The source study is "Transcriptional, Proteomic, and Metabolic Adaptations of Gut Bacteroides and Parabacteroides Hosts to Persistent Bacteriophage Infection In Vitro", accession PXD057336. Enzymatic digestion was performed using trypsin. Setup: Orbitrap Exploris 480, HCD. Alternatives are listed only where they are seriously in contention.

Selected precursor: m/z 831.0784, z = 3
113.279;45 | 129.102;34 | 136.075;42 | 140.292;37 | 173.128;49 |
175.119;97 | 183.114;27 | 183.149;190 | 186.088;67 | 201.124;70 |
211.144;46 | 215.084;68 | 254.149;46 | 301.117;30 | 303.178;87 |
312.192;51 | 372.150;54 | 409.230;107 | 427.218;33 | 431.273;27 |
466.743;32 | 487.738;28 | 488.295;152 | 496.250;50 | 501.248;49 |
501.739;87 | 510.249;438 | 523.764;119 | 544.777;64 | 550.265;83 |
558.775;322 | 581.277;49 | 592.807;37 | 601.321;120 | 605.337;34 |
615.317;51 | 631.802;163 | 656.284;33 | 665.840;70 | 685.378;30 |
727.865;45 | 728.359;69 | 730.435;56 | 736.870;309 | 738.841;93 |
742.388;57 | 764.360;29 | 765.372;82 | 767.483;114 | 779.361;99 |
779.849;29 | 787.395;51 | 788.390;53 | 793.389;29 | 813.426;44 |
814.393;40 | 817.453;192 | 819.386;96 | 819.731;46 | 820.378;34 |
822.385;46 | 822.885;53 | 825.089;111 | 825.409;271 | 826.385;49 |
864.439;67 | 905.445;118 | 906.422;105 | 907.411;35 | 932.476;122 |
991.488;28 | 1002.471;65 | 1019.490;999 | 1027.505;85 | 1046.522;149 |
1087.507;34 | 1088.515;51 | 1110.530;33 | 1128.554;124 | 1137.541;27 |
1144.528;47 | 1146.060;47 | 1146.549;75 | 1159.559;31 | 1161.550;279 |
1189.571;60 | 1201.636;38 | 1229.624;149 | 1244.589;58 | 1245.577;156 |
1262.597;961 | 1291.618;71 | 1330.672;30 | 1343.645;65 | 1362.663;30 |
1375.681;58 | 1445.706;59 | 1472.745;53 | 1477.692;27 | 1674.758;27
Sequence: LSAAGRGEYNPITDNDSELGKQR
Reliability: 99%
Modified residues: none
Elemental formula: C103H167N33O39
Monoisotopic mass: 2490.2099 Da
Stretches of unproven order: A4-E8, S17-L19
Annotation:
ion	m/z
imm(Y)	136.075
a2	173.128
y1	175.119
b2-H2O	183.114
internal-PI-CO	183.149
b2	201.124
internal-PI	211.144
b3-H2O	254.149
y2	303.178
internal-PIT	312.192
y7++	409.230
internal-PITD	427.218
y3	431.273
y8++	466.743
y4	488.295
b10-H2O++	501.248
b10-NH3++	501.739
b10++	510.249
y9++	523.764
b11-NH3++	550.265
b11++	558.775
y10++	581.277
b12++	615.317
y11++	631.802
internal-PITDND	656.284
b13++	665.840
y13-H2O++	727.865
y13-NH3++	728.359
y13++	736.870
b8	742.388
y7	817.453
precursor-NH3+++	825.409
b9	905.445
y8	932.476
a10	991.488
b19++	1002.471
b10	1019.490
y9	1046.522
y20++	1110.530
y21-NH3++	1137.541
y10-NH3	1144.528
y21++	1146.060
y10	1161.550
y22++	1189.571
a12	1201.636
b12	1229.624
y11-H2O	1244.589
y11-NH3	1245.577
y11	1262.597
b13	1330.672
y12	1375.681
b14	1445.706
y13	1472.745
b16	1674.758